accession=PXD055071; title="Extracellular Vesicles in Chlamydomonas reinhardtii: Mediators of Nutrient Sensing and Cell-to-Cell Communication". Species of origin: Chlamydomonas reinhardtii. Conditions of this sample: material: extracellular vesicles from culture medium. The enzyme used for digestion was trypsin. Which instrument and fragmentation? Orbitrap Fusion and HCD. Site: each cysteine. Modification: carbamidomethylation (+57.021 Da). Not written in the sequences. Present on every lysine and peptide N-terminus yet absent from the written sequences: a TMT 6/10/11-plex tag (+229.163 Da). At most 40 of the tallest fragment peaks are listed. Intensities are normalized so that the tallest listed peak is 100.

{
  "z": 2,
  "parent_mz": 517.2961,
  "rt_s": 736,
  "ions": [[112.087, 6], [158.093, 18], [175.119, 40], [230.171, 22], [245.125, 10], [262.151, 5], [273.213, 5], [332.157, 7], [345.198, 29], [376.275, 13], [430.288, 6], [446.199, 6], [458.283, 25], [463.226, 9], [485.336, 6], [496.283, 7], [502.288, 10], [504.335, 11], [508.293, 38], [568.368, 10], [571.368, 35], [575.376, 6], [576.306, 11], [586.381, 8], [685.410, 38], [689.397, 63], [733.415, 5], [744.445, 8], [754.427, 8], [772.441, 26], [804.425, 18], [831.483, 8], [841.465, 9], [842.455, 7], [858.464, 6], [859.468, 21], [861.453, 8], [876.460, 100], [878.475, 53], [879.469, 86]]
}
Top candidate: DLLNSSR (0.99)
Calculated monoisotopic mass: 1032.5767 Da
Error: +1.0 ppm
Backbone bonds with an ion: 6 of 6
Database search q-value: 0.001
From protein: amidophosphoribosyltransferase (CHLRE_05g234638v5, A0A2K3DSL4)
Position in protein: 193-199
Taxon: Chlamydomonas reinhardtii
Measured neutral mass: 1032.578 Da
Stretches of unproven order: none
Peak annotations: imm(R-NH3) at 112.087; y1-NH3+ at 158.093; y1+ at 175.119; intact tag at 230.171; y2-NH3+ at 245.125; y2+ at 262.151; y3-NH3+ at 332.157; b1+ at 345.198; a2+ at 430.288; y4-NH3+ at 446.199; b2+ at 458.283; y4+ at 463.226; precursor-H2O++ at 508.293; b3+ at 571.368; y5+ at 576.306; b4+ at 685.410; y6+ at 689.397; a5+ at 744.445; b5-H2O+ at 754.427; b5+ at 772.441; a6+ at 831.483; b6-H2O+ at 841.465; b6+ at 859.468